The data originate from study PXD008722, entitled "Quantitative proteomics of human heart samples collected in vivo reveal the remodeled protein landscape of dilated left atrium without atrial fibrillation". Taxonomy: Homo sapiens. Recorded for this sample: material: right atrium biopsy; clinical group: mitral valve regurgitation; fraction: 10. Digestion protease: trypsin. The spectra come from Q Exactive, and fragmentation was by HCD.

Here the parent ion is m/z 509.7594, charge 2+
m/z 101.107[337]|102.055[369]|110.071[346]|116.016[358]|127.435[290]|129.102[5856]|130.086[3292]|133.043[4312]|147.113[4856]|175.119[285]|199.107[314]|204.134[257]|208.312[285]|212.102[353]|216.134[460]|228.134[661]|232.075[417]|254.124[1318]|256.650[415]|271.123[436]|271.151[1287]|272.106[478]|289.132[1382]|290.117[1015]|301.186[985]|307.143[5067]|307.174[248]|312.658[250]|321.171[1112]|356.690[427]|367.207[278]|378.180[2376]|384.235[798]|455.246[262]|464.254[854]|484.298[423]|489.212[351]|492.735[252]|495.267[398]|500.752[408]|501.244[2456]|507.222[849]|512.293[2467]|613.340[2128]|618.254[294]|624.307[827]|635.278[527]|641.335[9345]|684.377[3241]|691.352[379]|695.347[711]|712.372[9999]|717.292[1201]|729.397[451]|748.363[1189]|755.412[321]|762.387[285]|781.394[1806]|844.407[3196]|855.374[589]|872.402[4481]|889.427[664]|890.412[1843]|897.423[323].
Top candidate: NRLQEAC[+57.0215]K
Reliability: 99%
Modified residues: carbamidomethylation on C7 | Molecular formula: C40H71N15O14S | Theoretical neutral mass: 1017.5026 Da | Share of listed intensity explained: 85% | Cleavages seen: 6 of 7 | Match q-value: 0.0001 | Source protein: cAMP-dependent protein kinase type II-beta regulatory subunit (PRKAR2B, P31323) | Position in protein: 143-150 | Precursor neutral mass: 1017.504 Da | Residues whose order the peaks leave open: N1-R2
Peaks accounted for:
m/z 101.107[337] [imm K]|102.055[369] [imm E]|110.071[346] [?]|116.016[358] [?]|127.435[290] [?]|129.102[5856] [y1-H2O]|130.086[3292] [y1-NH3]|133.043[4312] [imm C(cam)]|147.113[4856] [y1]|175.119[285] [?]|199.107[314] [?]|204.134[257] [?]|208.312[285] [?]|212.102[353] [?]|216.134[460] [?]|228.134[661] [?]|232.075[417] [int(AC[+57.0215])]|254.124[1318] [b2-NH3]|256.650[415] [b4++]|271.123[436] [?]|271.151[1287] [b2]|272.106[478] [?]|289.132[1382] [y2-H2O]|290.117[1015] [y2-NH3]|301.186[985] [?]|307.143[5067] [y2]|307.174[248] [?]|312.658[250] [b5-NH3++]|321.171[1112] [b5++]|356.690[427] [b6++]|367.207[278] [b3-NH3]|378.180[2376] [y3]|384.235[798] [b3]|455.246[262] [?]|464.254[854] [?]|484.298[423] [a4]|489.212[351] [y4-H2O]|492.735[252] [?]|495.267[398] [b4-NH3]|500.752[408] [precursor-H2O++]|501.244[2456] [precursor-NH3++]|507.222[849] [y4]|512.293[2467] [b4]|613.340[2128] [a5]|618.254[294] [y5-NH3]|624.307[827] [b5-NH3]|635.278[527] [y5]|641.335[9345] [b5]|684.377[3241] [a6]|691.352[379] [?]|695.347[711] [b6-NH3]|712.372[9999] [b6]|717.292[1201] [?]|729.397[451] [?]|748.363[1189] [y6]|755.412[321] [?]|762.387[285] [?]|781.394[1806] [?]|844.407[3196] [a7]|855.374[589] [b7-NH3]|872.402[4481] [b7]|889.427[664] [?]|890.412[1843] [?]|897.423[323] [?].